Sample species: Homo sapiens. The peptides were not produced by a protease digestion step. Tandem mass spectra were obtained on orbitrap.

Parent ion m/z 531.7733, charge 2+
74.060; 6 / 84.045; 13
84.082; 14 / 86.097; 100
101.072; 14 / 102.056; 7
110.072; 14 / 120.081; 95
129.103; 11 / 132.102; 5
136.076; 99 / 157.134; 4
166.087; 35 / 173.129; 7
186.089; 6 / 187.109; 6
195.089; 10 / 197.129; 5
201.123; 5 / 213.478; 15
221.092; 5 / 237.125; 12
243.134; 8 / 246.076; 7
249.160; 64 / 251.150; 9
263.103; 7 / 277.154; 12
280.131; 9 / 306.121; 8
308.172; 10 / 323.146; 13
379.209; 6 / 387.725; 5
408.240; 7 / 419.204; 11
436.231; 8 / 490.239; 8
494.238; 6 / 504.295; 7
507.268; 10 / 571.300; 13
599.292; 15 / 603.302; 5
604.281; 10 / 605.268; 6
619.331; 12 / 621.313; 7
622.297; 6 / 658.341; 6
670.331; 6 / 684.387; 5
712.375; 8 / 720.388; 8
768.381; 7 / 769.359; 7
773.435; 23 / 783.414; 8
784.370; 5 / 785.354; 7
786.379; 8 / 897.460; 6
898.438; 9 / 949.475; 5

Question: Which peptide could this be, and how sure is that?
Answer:
1) LYQGHLANF | secure

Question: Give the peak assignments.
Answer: 86.10 [imm L/I]; 136.08 [imm Y]; 120.08 [imm F]; 249.16 [a2]; 166.09 [y1]; 599.29 [b5]; 110.07 [imm H]; 101.07 [imm Q]; 323.15 [internal QGH]; 84.05 [imm Q-NH3]; 571.30 [a5]; 277.15 [b2]; 308.17 [internal GHL]; 195.09 [internal GH]; 280.13 [y2]; 251.15 [internal HL]; 712.38 [b6]; 786.38 [y7]; 436.23 [internal QGHL]; 783.41 [b7]; 263.10 [y2-NH3]; 769.36 [y7-NH3]; 379.21 [internal GHLA]; 186.09 [internal QG]; 897.46 [b8]; 658.34 [y6]; 684.39 [a6]

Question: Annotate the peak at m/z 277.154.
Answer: It is b2 at m/z 277.154: the first 2 residues (LY), charge 1+.